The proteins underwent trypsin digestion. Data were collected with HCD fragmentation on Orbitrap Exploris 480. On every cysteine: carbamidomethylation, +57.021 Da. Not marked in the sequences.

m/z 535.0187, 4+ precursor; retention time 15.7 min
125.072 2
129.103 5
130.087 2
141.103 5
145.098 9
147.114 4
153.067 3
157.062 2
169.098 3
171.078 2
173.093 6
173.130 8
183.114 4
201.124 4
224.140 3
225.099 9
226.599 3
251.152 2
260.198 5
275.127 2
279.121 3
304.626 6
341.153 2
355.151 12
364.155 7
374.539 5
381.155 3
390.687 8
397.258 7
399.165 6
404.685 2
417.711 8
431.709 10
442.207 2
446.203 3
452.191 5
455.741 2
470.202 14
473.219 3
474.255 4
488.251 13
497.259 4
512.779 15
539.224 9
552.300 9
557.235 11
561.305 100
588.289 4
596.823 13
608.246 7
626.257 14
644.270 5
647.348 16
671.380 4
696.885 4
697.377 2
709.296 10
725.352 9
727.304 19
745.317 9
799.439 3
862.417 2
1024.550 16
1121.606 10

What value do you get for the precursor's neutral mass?
The neutral mass is 2136.046 Da, from (m/z − 1.00728) × 4.

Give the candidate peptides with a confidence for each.
HSSSASSTVTAPPQQHHHLK, 99%

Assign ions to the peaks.
147.114 y1
260.198 y2
397.258 y3
671.380 y5
799.439 y6
1024.550 y8
512.779 y8++
1121.606 y9
561.305 y9++
374.539 y9+++
596.823 y10++
647.348 y11++
696.885 y12++
225.099 b2
399.165 b4
470.202 b5
557.235 b6
279.121 b6++
644.270 b7
745.317 b8
473.219 b10++
129.103 y1-H2O
130.087 y1-NH3
455.741 y7-NH3++
381.155 b4-H2O
452.191 b5-H2O
226.599 b5-H2O++
539.224 b6-H2O
626.257 b7-H2O
727.304 b8-H2O
364.155 b8-H2O++
442.207 a5
141.103 int(AP-CO)
145.098 int(TA-CO)
169.098 int(AP)
173.093 int(TA)
173.130 int(TV-CO)
183.114 int(TV-H2O)
201.124 int(TV)
251.152 int(HL)
275.127 int(HH)
588.289 int(PPQQH)
725.352 int(PPQQHH)

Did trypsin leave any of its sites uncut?
None were missed.

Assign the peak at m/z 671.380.
m/z 671.380 is labelled y5, which refers to the last 5 residues (HHHLK), charge 1+.

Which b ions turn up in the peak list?
b2, b4, b5, b6, b7, b8 and b10.

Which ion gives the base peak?
m/z 561.305, ion y9++, the last 9 residues (PPQQHHHLK), charge 2+.